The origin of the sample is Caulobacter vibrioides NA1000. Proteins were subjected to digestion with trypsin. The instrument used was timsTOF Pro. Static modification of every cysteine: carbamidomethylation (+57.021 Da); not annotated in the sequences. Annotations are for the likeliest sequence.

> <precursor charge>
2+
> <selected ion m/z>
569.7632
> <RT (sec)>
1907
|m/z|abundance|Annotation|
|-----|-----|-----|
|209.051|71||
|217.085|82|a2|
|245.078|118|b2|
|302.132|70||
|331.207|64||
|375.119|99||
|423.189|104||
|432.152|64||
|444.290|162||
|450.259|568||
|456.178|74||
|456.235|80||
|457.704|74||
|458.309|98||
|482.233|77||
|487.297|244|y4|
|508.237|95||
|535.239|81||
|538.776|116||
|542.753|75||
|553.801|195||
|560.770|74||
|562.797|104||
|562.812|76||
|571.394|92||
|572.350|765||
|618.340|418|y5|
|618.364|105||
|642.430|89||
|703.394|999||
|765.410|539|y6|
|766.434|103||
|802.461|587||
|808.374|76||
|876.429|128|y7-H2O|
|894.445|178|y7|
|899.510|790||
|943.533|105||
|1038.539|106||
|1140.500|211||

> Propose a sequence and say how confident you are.
DEEFMLAQR
Certainty: 0.99

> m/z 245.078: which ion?
m/z 245.078 = b2; the first 2 residues (DE), charge 1+.

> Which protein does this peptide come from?
RNA polymerase sigma factor RpoH (rpoH, B8H3C3), residues 31 to 39.

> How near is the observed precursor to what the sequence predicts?
We calculate m/z 569.7635, so the error is -0.5 ppm.